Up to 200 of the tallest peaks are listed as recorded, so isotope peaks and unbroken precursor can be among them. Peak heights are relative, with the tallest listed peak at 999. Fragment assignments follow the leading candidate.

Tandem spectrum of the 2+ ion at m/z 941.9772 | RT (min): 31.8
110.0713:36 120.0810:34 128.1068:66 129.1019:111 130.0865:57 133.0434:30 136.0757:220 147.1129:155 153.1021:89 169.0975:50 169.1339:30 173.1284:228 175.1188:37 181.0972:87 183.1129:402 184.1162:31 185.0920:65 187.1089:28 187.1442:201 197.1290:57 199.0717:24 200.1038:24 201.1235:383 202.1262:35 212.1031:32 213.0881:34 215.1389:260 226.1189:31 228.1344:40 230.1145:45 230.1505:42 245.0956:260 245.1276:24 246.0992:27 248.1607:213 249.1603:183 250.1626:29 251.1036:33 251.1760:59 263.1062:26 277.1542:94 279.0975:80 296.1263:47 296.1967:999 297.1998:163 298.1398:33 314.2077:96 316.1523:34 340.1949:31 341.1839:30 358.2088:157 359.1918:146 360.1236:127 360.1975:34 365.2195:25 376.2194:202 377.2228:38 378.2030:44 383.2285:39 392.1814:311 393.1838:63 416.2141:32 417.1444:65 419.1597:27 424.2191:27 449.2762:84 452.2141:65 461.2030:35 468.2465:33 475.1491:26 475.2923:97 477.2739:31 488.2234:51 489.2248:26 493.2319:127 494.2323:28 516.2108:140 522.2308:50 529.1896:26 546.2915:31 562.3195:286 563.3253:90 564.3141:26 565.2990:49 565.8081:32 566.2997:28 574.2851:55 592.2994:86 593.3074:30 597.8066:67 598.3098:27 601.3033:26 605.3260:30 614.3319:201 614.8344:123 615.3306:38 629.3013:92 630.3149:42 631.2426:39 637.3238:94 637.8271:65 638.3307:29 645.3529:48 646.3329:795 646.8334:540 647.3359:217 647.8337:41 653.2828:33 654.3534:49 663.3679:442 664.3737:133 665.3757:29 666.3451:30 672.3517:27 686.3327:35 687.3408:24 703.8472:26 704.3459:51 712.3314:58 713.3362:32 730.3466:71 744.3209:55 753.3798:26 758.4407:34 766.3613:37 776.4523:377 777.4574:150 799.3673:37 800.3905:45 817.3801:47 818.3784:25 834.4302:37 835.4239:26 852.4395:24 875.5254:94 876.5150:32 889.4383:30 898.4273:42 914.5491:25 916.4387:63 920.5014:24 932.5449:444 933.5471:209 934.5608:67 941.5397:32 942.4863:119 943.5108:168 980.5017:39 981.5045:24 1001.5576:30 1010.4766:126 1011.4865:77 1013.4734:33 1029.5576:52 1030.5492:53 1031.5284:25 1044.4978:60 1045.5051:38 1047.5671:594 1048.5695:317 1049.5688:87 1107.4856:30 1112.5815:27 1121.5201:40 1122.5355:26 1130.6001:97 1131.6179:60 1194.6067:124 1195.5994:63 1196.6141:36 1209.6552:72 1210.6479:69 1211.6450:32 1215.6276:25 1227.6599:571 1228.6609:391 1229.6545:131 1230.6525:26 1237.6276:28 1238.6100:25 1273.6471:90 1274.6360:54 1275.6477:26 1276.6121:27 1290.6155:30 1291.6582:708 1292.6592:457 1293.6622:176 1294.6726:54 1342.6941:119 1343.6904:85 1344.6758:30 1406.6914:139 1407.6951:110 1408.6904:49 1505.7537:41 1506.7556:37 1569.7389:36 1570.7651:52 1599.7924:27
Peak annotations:
| m/z | ion |
|---|---|
| 129.1019 | y1-H2O |
| 130.0865 | y1-NH3 |
| 136.0757 | immonium Y |
| 147.1129 | y1 |
| 169.0975 | int. SV-H2O |
| 173.1284 | a2 |
| 183.1129 | b2-H2O |
| 184.1162 | b2-H2O 13C |
| 185.0920 | int. DP-CO |
| 187.1089 | int. SV |
| 187.1442 | int. TL-CO |
| 197.1290 | int. TL-H2O |
| 201.1235 | b2 |
| 202.1262 | b2 13C |
| 212.1031 | int. QT-H2O |
| 213.0881 | int. DP |
| 215.1389 | int. TL |
| 228.1344 | int. VQ |
| 230.1145 | int. QT |
| 230.1505 | y2-H2O |
| 245.0956 | int. PM[Oxidation] |
| 246.0992 | int. PM[Oxidation] 13C |
| 248.1607 | y2 |
| 249.1603 | int. LY-CO |
| 250.1626 | int. LY-CO 13C |
| 251.1036 | int. YD-CO |
| 277.1542 | int. LY |
| 279.0975 | int. YD |
| 296.1967 | b3-H2O |
| 297.1998 | b3-H2O 13C |
| 314.2077 | b3 |
| 358.2088 | y3-H2O |
| 359.1918 | y3-NH3 |
| 360.1236 | int. DPM[Oxidation] |
| 360.1975 | y3-NH3 13C |
| 376.2194 | y3 |
| 377.2228 | y3 13C |
| 378.2030 | int. TLY |
| 392.1814 | int. LYD |
| 393.1838 | int. LYD 13C |
| 416.2141 | int. TSVQ |
| 417.1444 | int. PM[Oxidation]N[Deamidated]G |
| 419.1597 | int. M[Oxidation]N[Deamidated]GV |
| 449.2762 | a4 |
| 475.1491 | int. DPM[Oxidation]N[Deamidated] |
| 475.2923 | y4 |
| 477.2739 | b4 |
| 493.2319 | int. TLYD |
| 494.2323 | int. TLYD 13C |
| 516.2108 | int. PM[Oxidation]N[Deamidated]GV |
| 562.3195 | y5 |
| 563.3253 | y5 13C |
| 565.8081 | y11-CH4SO 2+ |
| 574.2851 | b5-H2O |
| 592.2994 | b5 |
| 593.3074 | b5 13C |
| 597.8066 | y11 2+ |
| 598.3098 | y11 2+ 13C |
| 614.3319 | y12-CH4SO 2+ |
| 614.8344 | y12-CH4SO 2+ 13C |
| 615.3306 | y12-CH4SO 2+ 13C2 |
| 629.3013 | int. PM[Oxidation]N[Deamidated]GVL |
| 637.3238 | y12-H2O 2+ |
| 637.8271 | y12-H2O 2+ 13C |
| 638.3307 | y12-H2O 2+ 13C2 |
| 645.3529 | y6-H2O |
| 646.3329 | y12 2+ |
| 646.8334 | y12 2+ 13C |
| 647.3359 | y12 2+ 13C2 |
| 647.8337 | y12 2+ 13C3 |
| 663.3679 | y6 |
| 664.3737 | y6 13C |
| 665.3757 | y6 13C2 |
| 703.8472 | y13 2+ |
| 758.4407 | y7-H2O |
| 776.4523 | y7 |
| 777.4574 | y7 13C |
| 875.5254 | y8 |
| 932.5449 | y9 |
| 933.5471 | y9 13C |
| 1029.5576 | y10-H2O |
| 1030.5492 | y10-NH3 |
| 1047.5671 | y10 |
| 1048.5695 | y10 13C |
| 1049.5688 | y10 13C2 |
| 1130.6001 | y11-CH4SO |
| 1194.6067 | y11 |
| 1227.6599 | y12-CH4SO |
| 1228.6609 | y12-CH4SO 13C |
| 1229.6545 | y12-CH4SO 13C2 |
| 1230.6525 | y12-CH4SO 13C3 |
| 1273.6471 | y12-H2O |
| 1291.6582 | y12 |
| 1292.6592 | y12 13C |
| 1293.6622 | y12 13C2 |
| 1294.6726 | y12 13C3 |
| 1342.6941 | y13-CH4SO |
| 1343.6904 | y13-CH4SO 13C |
| 1344.6758 | b13-CH4SO |
| 1406.6914 | y13 |
| 1407.6951 | y13 13C |
| 1408.6904 | y13 13C2 |
| 1505.7537 | y14-CH4SO |
| 1506.7556 | y14-CH4SO 13C |
| 1569.7389 | y14 |
Rank 1: VTLYDPM[Oxidation]N[Deamidated]GVLTSVQTK
Match probability: 0.99
Modified residues: oxidation on M7 and deamidation on N8 | Calculated monoisotopic mass: 1881.9394 Da | Mass error: +0.2 ppm | Explained intensity: 80% | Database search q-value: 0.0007 | Protein match: Isoform 4 of E3 ubiquitin-protein ligase NEDD4 (NEDD4, P46934-4) | Protein's organism: Homo sapiens | Measured neutral mass: 1881.940 Da | Residues the ladder does not order: V1-T2

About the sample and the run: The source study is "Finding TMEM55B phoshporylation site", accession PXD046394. Species sampled: Homo sapiens. Sample conditions: strain: U2OS; material: cells; genotype: TMEM55B wild type-GFP expression (adenovirus); extract: GFP pull-down, gel band, chymotrypsin digest. MS instrument: Orbitrap Fusion Lumos | fragmentation: HCD.